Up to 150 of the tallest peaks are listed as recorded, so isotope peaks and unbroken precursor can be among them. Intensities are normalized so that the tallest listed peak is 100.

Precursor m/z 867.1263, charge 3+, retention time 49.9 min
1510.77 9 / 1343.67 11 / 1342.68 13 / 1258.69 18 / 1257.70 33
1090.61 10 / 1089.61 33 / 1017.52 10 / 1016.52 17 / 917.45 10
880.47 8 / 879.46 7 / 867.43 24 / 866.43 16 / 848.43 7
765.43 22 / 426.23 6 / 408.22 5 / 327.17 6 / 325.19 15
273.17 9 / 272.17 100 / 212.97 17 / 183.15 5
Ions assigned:
mz,ion
272.17,y(2) +PR
765.43,y(7)
1089.61,y(10) +PLN
1257.70,y(12) +PA
325.19,b(4)
426.23,b(5) +T
848.43,b(9)
1016.52,b(11) +PA
1342.68,b(14) +PTQ
1510.77,b(16) +PA
408.22,b(5)-18
327.17,int. PTQ
273.17,y(2) 13C
1017.52,b(11) 13C
1090.61,y(10) 13C
1258.69,y(12) 13C
1343.67,b(14) 13C
Candidate sequences:
* GPVATPSHTPAPTQPAPLNPLAPDPR	90%
Mods: none
Error: +0.6 ppm
Intensity explained: 79%
Cleavages seen: 8 of 25
Protein: Coiled-coil and C2 domain-containing protein 1A (CC2D1A, A0AAA9S628)
Taxon: Bos taurus

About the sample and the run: Sampled organism(s): Bos taurus. Sample details: strain: German Holstein; material: kidney cortex and medulla; medium: total mixed ration, 15% crude protein. enzyme=trypsin. Run on Q Exactive HF.